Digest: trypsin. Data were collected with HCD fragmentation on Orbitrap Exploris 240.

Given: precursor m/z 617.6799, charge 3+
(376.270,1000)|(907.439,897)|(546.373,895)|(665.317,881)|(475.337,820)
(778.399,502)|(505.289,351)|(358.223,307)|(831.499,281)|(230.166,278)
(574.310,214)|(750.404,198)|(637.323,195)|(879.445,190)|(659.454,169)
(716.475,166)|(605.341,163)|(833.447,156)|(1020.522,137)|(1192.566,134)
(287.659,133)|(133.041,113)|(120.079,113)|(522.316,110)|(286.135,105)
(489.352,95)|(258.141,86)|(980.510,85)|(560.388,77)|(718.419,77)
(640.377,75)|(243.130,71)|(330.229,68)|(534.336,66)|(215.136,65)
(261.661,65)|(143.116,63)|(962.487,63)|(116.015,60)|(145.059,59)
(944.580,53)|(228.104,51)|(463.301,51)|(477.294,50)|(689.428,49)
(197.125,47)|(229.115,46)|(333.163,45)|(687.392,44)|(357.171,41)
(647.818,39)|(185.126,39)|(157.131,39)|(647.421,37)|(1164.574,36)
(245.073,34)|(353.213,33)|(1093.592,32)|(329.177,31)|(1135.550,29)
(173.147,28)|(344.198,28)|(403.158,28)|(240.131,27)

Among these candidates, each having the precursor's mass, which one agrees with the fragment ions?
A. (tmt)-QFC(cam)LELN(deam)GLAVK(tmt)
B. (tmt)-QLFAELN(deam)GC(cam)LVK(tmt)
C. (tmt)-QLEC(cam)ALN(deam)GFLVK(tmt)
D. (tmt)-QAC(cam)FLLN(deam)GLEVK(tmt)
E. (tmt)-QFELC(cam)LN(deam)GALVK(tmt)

Option A. The b and y ions that match come to 15 for A, 4 for B, 3 for C, 3 for D and 12 for E.

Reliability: 99%
Matched peaks:
imm(F)	120.079
imm(C(cam))	133.041
internal-LA-CO	157.131
internal-LA	185.126
internal-LE-CO	215.136
internal-LN(deam)	229.115
cleaved tag	230.166
internal-LE	243.130
internal-LN(deam)G	286.135
a1	330.229
internal-N(deam)GLA	357.171
b1	358.223
y1	376.270
internal-C(cam)LE	403.158
y2	475.337
a2	477.294
b2	505.289
y3	546.373
a3	637.323
y4	659.454
b3	665.317
y5	716.475
a4	750.404
b4	778.399
y6	831.499
a5	879.445
b5	907.439
y7	944.580
b6	1020.522
b7	1135.550
a8	1164.574
b8	1192.566